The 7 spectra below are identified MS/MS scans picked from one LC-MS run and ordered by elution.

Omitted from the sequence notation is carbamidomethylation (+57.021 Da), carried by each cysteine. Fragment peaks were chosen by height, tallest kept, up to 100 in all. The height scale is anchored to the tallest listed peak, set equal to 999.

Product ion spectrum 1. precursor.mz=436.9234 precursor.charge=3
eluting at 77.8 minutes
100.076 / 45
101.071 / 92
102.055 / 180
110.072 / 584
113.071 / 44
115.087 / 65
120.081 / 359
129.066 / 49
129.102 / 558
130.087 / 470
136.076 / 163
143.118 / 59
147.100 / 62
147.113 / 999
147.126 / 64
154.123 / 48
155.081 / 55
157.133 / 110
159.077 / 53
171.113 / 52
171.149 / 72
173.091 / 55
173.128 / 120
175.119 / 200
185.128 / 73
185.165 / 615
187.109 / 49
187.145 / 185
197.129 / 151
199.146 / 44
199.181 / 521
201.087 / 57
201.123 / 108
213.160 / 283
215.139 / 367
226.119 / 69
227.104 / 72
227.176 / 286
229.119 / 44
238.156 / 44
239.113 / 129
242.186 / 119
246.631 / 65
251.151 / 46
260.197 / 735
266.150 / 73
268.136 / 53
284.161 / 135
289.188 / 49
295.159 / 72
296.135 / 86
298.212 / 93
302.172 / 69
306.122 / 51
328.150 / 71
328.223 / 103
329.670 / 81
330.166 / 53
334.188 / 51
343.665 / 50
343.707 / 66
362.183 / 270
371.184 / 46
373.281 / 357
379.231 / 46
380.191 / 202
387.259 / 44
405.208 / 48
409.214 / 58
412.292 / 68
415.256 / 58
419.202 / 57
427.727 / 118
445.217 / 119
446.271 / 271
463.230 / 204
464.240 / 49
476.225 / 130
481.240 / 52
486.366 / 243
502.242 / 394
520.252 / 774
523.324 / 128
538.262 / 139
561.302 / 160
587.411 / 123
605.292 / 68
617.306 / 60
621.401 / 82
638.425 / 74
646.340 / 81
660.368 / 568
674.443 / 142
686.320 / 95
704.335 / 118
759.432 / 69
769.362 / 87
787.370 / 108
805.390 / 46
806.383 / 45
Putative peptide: EIHTGPSTLIIK
Chance of being right: 99%
Interpreted peaks: 147.11 (y1) | 260.20 (y2) | 373.28 (y3) | 187.15 (y3²⁺) | 486.37 (y4) | 587.41 (y5) | 674.44 (y6) | 380.19 (b3) | 481.24 (b4) | 538.26 (b5) | 129.10 (y1-H2O) | 130.09 (y1-NH3) | 242.19 (y2-H2O) | 362.18 (b3-H2O) | 463.23 (b4-H2O) | 520.25 (b5-H2O) | 617.31 (b6-H2O) | 704.34 (b7-H2O) | 805.39 (b8-H2O) | 102.06 (a1) | 215.14 (a2) | 155.08 (int(GP)) | 159.08 (int(TG)) | 199.18 (int(LI-CO)) | 227.18 (int(LI)) | 239.11 (int(HT)) | 251.15 (int(IH)) | 284.16 (int(STL-H2O)) | 296.14 (int(HTG)) | 302.17 (int(STL)) | 328.22 (int(TLI)) | 415.26 (int(STLI)) | 110.07 (H immonium)

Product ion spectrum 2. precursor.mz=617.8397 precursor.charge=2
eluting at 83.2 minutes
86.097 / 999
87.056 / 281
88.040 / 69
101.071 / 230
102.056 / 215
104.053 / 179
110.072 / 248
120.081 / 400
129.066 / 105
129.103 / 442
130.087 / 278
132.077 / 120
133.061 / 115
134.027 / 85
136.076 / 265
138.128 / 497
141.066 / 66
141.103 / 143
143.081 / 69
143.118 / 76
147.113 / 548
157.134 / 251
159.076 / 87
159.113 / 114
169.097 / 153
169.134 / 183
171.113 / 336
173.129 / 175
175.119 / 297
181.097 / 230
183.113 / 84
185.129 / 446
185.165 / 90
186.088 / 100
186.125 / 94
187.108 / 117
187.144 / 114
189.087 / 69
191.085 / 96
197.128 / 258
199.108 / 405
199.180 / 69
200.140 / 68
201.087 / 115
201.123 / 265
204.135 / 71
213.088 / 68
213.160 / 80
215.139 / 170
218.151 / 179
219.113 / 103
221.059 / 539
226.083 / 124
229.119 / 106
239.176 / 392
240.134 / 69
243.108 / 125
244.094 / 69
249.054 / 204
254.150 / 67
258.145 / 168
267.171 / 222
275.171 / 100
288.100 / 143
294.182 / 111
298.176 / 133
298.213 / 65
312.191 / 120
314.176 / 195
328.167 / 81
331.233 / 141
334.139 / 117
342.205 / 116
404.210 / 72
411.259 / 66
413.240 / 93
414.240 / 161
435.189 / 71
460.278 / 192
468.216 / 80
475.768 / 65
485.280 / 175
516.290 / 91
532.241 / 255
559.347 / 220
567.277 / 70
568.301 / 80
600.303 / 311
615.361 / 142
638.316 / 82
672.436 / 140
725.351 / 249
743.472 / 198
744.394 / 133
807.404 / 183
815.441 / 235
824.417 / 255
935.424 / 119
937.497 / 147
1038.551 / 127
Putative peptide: VPTIVSAYEQK
Chance of being right: 99%
Interpreted peaks: 147.11 (y1) | 275.17 (y2) | 404.21 (y3) | 567.28 (y4) | 638.32 (y5) | 725.35 (y6) | 824.42 (y7) | 937.50 (y8) | 1038.55 (y9) | 568.30 (y10²⁺) | 197.13 (b2) | 298.18 (b3) | 411.26 (b4) | 129.10 (y1-H2O) | 130.09 (y1-NH3) | 258.15 (y2-NH3) | 169.13 (a2) | 294.18 (int(PTI-H2O)) | 312.19 (int(PTI)) | 86.10 (L/I immonium) | 101.07 (Q immonium) | 102.06 (E immonium) | 136.08 (Y immonium)
Another precursor seems to contribute: MSSLAEVNLNR, 2+, precursor 617.32. Ions: 175.12 (y1) | 516.29 (y4) | 615.36 (y5) | 744.39 (y6) | 815.44 (y7)

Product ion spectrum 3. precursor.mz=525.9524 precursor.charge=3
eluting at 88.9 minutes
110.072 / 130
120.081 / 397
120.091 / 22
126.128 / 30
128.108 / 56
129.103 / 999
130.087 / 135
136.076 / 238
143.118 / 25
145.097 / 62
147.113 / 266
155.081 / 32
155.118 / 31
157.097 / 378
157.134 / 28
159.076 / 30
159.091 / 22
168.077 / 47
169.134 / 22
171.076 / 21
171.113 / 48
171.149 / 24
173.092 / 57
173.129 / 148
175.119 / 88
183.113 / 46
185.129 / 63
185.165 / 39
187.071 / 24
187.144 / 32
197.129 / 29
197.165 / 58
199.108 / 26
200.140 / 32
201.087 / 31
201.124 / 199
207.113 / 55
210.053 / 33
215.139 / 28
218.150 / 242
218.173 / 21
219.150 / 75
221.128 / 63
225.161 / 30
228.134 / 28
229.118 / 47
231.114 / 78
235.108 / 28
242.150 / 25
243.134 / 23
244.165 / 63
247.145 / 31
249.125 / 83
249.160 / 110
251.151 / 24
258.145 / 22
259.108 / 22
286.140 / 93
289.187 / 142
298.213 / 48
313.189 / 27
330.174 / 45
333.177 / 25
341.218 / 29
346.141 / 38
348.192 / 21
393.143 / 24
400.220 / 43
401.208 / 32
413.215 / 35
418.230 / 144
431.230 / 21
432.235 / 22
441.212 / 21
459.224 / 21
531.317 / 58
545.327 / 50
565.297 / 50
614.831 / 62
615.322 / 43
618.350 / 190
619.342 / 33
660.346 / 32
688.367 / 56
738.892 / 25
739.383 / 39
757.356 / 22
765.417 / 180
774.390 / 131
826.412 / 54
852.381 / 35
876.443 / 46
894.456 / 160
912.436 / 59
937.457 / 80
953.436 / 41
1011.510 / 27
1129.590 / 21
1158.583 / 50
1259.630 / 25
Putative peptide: VTFVVERPDSIDAK
Chance of being right: 99%
Interpreted peaks: 147.11 (y1) | 218.15 (y2) | 333.18 (y3) | 1129.59 (y10) | 565.30 (y10²⁺) | 614.83 (y11²⁺) | 688.37 (y12²⁺) | 738.89 (y13²⁺) | 201.12 (b2) | 348.19 (b3) | 129.10 (y1-H2O) | 130.09 (y1-NH3) | 200.14 (y2-H2O) | 258.15 (y5-H2O²⁺) | 183.11 (b2-H2O) | 173.13 (a2) | 120.08 (F immonium)
Another precursor seems to contribute: IYNDLWAR, 2+, precursor 525.77. Ions: 175.12 (y1) | 432.24 (y3) | 660.35 (y5) | 774.39 (y6) | 937.46 (y7)

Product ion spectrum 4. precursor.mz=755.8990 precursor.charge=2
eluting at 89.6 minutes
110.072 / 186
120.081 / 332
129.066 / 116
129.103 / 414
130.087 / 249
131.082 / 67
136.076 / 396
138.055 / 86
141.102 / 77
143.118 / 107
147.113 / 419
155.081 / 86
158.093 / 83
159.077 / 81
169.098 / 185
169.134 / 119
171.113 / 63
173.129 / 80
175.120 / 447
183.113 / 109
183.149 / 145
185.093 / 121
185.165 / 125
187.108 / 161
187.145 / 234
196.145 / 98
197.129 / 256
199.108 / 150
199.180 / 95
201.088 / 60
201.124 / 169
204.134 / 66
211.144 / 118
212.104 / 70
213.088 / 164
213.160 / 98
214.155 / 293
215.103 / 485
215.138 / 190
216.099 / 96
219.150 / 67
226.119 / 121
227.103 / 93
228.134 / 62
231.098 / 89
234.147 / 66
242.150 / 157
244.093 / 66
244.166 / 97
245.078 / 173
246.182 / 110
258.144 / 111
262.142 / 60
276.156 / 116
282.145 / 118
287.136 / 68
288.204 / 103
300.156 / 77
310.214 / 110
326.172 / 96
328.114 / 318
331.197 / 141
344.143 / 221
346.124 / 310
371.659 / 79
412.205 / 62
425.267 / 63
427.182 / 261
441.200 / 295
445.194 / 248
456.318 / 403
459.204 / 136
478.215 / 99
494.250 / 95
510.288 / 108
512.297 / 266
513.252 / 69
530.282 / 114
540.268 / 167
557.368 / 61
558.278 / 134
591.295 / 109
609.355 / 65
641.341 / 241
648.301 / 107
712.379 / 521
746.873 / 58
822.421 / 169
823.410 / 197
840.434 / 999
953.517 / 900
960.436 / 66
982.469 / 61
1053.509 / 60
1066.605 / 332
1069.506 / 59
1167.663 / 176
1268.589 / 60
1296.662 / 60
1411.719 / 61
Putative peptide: VDETLIQAESHLR
Chance of being right: 99%
Interpreted peaks: 175.12 (y1) | 288.20 (y2) | 425.27 (y3) | 512.30 (y4) | 641.34 (y5) | 712.38 (y6) | 840.43 (y7) | 953.52 (y8) | 1066.61 (y9) | 1167.66 (y10) | 1411.72 (y12) | 215.10 (b2) | 344.14 (b3) | 445.19 (b4) | 558.28 (b5) | 158.09 (y1-NH3) | 822.42 (y7-H2O) | 823.41 (y7-NH3) | 412.21 (y7-NH3²⁺) | 427.18 (b4-H2O) | 540.27 (b5-H2O) | 982.47 (b9-NH3) | 1069.51 (b10-NH3) | 187.11 (a2) | 530.28 (a5) | 328.11 (int(DET-H2O)) | 346.12 (int(DET)) | 110.07 (H immonium)

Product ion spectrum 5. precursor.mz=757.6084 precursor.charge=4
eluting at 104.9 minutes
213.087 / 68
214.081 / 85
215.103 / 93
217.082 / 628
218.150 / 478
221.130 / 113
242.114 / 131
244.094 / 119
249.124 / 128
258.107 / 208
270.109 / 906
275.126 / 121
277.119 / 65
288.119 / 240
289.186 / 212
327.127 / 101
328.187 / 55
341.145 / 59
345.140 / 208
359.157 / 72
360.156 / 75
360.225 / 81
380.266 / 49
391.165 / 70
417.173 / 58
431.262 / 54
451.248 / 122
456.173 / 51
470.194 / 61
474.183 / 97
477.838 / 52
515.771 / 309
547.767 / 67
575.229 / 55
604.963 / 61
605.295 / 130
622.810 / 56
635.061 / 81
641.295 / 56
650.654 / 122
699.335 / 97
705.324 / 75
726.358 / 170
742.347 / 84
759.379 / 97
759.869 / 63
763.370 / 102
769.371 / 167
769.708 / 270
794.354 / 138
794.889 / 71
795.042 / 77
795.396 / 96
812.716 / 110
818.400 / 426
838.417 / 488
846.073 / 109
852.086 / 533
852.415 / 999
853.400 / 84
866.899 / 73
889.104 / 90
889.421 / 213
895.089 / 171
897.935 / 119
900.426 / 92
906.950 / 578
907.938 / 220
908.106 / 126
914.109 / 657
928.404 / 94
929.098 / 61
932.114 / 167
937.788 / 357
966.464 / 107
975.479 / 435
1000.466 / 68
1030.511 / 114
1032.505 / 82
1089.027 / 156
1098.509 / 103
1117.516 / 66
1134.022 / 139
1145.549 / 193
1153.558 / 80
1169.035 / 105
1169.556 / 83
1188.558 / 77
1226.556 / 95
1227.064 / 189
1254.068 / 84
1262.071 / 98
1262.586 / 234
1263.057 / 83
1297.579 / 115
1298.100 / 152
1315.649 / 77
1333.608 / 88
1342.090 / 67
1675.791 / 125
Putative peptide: DTAGETFENIHHSATTAVDEARENAAAAK
Chance of being right: 99%
Interpreted peaks: 218.15 (y2) | 289.19 (y3) | 360.23 (y4) | 431.26 (y5) | 451.25 (y9²⁺) | 1030.51 (y10) | 515.77 (y10²⁺) | 1145.55 (y11) | 622.81 (y12²⁺) | 1315.65 (y13) | 759.38 (y15²⁺) | 794.89 (y16²⁺) | 1675.79 (y17) | 838.42 (y17²⁺) | 906.95 (y18²⁺) | 604.96 (y18³⁺) | 975.48 (y19²⁺) | 650.65 (y19³⁺) | 1089.03 (y21²⁺) | 726.36 (y21³⁺) | 1153.56 (y22²⁺) | 769.37 (y22³⁺) | 818.40 (y23³⁺) | 852.09 (y24³⁺) | 895.09 (y25³⁺) | 914.11 (y26³⁺) | 937.79 (y27³⁺) | 217.08 (b2) | 288.12 (b3) | 345.14 (b4) | 474.18 (b5) | 575.23 (b6) | 897.94 (y18-H2O²⁺) | 966.46 (y19-H2O²⁺) | 1333.61 (y25-NH3²⁺) | 270.11 (b3-H2O) | 327.13 (b4-H2O) | 456.17 (b5-H2O) | 1169.04 (b22-NH3²⁺) | 215.10 (int(VD)) | 221.13 (int(TF-CO)) | 244.09 (int(EN)) | 249.12 (int(TF)) | 258.11 (int(AGE)) | 275.13 (int(HH)) | 277.12 (int(FE)) | 359.16 (int(TAGE)) | 605.30 (y18³⁺ iso1) | 769.71 (y22³⁺ iso1) | 795.40 (y16²⁺ iso1) | 852.42 (y24³⁺ iso1)

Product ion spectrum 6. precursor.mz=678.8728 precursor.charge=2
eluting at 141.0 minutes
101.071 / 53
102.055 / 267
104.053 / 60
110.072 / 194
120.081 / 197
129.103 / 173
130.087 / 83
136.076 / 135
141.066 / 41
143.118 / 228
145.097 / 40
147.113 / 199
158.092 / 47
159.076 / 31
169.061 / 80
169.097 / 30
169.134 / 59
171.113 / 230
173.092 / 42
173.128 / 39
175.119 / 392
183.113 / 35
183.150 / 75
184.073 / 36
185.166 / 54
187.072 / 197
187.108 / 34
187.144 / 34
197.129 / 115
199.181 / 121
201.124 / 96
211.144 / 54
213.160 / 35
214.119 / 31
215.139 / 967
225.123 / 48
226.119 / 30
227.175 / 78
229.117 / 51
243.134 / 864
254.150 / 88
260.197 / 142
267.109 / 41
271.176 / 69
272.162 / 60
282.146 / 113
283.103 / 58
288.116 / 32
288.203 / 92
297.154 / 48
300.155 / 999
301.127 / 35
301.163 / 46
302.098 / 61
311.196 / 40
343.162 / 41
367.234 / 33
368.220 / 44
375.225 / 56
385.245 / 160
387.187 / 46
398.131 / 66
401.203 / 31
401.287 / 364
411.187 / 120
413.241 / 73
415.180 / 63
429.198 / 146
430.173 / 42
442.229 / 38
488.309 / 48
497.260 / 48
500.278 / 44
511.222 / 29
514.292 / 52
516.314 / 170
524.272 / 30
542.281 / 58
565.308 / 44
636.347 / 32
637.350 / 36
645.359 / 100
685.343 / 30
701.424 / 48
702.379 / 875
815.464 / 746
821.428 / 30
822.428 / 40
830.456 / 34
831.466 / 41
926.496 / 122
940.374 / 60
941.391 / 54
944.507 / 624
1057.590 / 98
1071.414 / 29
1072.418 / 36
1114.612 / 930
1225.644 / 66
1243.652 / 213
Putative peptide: IEGLELGEDILR
Chance of being right: 99%
Interpreted peaks: 175.12 (y1) | 288.20 (y2) | 401.29 (y3) | 516.31 (y4) | 645.36 (y5) | 702.38 (y6) | 815.46 (y7) | 944.51 (y8) | 1057.59 (y9) | 1114.61 (y10) | 1243.65 (y11) | 243.13 (b2) | 300.16 (b3) | 413.24 (b4) | 542.28 (b5) | 158.09 (y1-NH3) | 271.18 (y2-NH3) | 926.50 (y8-H2O) | 1225.64 (y11-H2O) | 225.12 (b2-H2O) | 282.15 (b3-H2O) | 524.27 (b5-H2O) | 215.14 (a2) | 272.16 (a3) | 385.25 (a4) | 143.12 (int(GL-CO)) | 159.08 (int(EG-CO)) | 169.06 (int(EG-H2O)) | 171.11 (int(GL)) | 187.07 (int(EG)) | 199.18 (int(IL-CO)) | 227.18 (int(IL)) | 229.12 (int(DI)) | 302.10 (int(GED)) | 415.18 (int(LGED)) | 429.20 (int(EGLE)) | 102.06 (E immonium)
Another precursor seems to contribute: VTADVGVTSAPVINAAGVFSR, 3+, precursor 677.70. Ions: 201.12 (b2) | 387.19 (b4) | 565.31 (y5) | 636.35 (y6) | 821.43 (y8)

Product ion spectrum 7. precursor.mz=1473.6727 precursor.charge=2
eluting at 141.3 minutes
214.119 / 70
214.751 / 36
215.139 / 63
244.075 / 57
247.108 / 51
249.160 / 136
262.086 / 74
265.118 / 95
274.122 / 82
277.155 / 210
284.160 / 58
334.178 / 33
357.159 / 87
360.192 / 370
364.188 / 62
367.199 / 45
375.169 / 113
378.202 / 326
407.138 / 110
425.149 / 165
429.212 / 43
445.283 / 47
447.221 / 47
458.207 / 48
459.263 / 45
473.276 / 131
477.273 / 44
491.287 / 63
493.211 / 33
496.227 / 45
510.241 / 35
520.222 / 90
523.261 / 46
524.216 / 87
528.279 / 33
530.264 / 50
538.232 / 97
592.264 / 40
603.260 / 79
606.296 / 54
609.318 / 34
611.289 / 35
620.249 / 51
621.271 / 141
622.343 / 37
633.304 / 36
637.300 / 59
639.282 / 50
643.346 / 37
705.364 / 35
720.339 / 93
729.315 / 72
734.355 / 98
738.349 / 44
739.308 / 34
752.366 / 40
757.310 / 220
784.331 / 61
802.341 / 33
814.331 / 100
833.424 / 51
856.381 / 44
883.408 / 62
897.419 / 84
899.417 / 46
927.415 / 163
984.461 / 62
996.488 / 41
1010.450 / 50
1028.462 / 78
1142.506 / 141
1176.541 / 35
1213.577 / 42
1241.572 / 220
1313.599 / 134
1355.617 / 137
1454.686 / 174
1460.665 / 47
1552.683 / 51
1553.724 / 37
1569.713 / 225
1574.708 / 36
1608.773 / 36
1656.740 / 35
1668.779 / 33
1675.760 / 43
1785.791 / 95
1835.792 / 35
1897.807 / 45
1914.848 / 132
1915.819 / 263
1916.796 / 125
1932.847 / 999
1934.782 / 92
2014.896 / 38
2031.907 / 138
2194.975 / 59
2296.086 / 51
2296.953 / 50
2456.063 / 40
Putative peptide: LYTLCTYVPCTNFHGLTNVNVDSEE
Chance of being right: 99%
Interpreted peaks: 1176.54 (y11) | 1313.60 (y12) | 1460.67 (y13) | 1574.71 (y14) | 1675.76 (y15) | 1835.79 (y16) | 1932.85 (y17) | 2031.91 (y18) | 2194.98 (y19) | 2456.06 (y21) | 277.16 (b2) | 378.20 (b3) | 491.29 (b4) | 752.37 (b6) | 1914.85 (y17-H2O) | 1915.82 (y17-NH3) | 2014.90 (y18-NH3) | 360.19 (b3-H2O) | 473.28 (b4-H2O) | 633.30 (b5-H2O) | 734.36 (b6-H2O) | 897.42 (b7-H2O) | 996.49 (b8-H2O) | 249.16 (a2) | 357.16 (int(VPC)) | 364.19 (int(TYV)) | 375.17 (int(TLC)) | 407.14 (int(CTY-H2O)) | 425.15 (int(CTY)) | 429.21 (int(TNVN)) | 458.21 (int(VPCT)) | 520.22 (int(YVPC)) | 524.22 (int(CTYV)) | 538.23 (int(YTLC)) | 620.25 (int(PCTNF)) | 757.31 (int(PCTNFH))

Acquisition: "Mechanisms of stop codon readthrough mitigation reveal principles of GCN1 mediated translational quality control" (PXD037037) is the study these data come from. The study's record names Caenorhabditis elegans and Homo sapiens. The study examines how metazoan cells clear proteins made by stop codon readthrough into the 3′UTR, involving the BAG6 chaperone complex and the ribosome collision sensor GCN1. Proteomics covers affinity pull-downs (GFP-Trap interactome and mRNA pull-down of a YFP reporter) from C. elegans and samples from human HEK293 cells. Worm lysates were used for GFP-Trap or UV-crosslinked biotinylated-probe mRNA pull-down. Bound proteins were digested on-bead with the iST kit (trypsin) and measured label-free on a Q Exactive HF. Peptides were produced with trypsin as the protease. MS2 spectra: HCD, acquired on Q Exactive HF.